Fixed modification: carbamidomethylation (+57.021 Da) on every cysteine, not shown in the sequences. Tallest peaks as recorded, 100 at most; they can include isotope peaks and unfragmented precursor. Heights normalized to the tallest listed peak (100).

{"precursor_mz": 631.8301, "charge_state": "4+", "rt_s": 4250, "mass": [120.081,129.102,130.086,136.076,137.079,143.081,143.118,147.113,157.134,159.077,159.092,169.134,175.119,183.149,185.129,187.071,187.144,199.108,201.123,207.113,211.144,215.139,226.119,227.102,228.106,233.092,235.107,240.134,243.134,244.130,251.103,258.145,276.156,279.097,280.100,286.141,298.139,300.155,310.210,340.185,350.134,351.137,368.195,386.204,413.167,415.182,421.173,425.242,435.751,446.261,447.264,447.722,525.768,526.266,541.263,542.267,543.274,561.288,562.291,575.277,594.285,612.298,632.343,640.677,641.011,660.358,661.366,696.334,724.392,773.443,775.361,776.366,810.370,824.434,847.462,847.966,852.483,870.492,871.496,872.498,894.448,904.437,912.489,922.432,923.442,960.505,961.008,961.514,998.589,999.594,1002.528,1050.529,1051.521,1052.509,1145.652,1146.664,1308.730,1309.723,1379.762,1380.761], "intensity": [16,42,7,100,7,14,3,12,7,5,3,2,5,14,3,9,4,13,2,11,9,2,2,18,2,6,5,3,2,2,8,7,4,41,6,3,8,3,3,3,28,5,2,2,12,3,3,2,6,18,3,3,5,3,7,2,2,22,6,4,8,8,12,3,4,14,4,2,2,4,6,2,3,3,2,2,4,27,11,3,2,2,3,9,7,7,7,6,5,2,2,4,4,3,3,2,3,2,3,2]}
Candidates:
1. AAYDALPEADKAYFKPIVDGLEK (secure, 99%)
Molecular formula: C117H178N26O36; Calculated mass: 2523.2897 Da; Intensity explained: 84%; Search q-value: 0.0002; Source protein: Lipoprotein (TDE_0186, Q73RA5); Location: 220-242
Interpreted peaks: 120.081: immonium F; 129.102: y1-H2O; 130.086: y1-NH3; 136.076: immonium Y; 137.079: immonium Y M+1; 143.081: b2; 147.113: y1; 157.134: AL-CO internal; 159.077: DA-CO internal; 183.149: LP-CO internal; 185.129: AL internal; 187.071: DA internal; 199.108: PE-CO internal; 207.113: AY-CO internal; 211.144: LP internal; 215.139: LE-CO internal; 227.102: PE internal; 228.106: PE internal M+1; 235.107: AY internal; 243.134: LE internal; 244.130: DK internal; 251.103: YD-CO internal; 258.145: y2-H2O; 276.156: y2; 279.097: YD internal; 280.100: YD internal M+1; 286.141: DGL internal; 298.139: PEA internal; 300.155: DAL internal; 310.210: PIV internal; 340.185: LPE internal; 350.134: AYD internal; 351.137: AYD internal M+1; 386.204: ADKA internal; 413.167: PEAD internal; 415.182: DGLE internal; 421.173: b4; 425.242: PIVD internal; 435.751: y8(2+); 446.261: y4; 447.264: y4 M+1; 541.263: PEADK internal; 542.267: PEADK internal M+1; 543.274: y5-H2O; 561.288: y5; 562.291: y5 M+1; 612.298: PEADKA internal; 640.677: y17(3+); 641.011: y17(3+) M+1; 660.358: y6; 661.366: y6 M+1; 773.443: y7; 847.462: y15(2+); 847.966: y15(2+) M+1; 852.483: y8-H2O; 870.492: y8; 871.496: y8 M+1; 872.498: y8 M+2; 960.505: y17(2+); 961.008: y17(2+) M+1; 961.514: y17(2+) M+2; 998.589: y9; 999.594: y9 M+1; 1145.652: y10; 1146.664: y10 M+1; 1308.730: y11; 1309.723: y11 M+1; 1379.762: y12; 1380.761: y12 M+1

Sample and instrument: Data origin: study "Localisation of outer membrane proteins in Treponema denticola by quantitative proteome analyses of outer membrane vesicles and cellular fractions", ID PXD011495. Sample source (organism): Treponema denticola ATCC 35405. Recorded for this sample: strain: ATCC 35405. Proteins were proteolysed with trypsin. MS used: Q Exactive.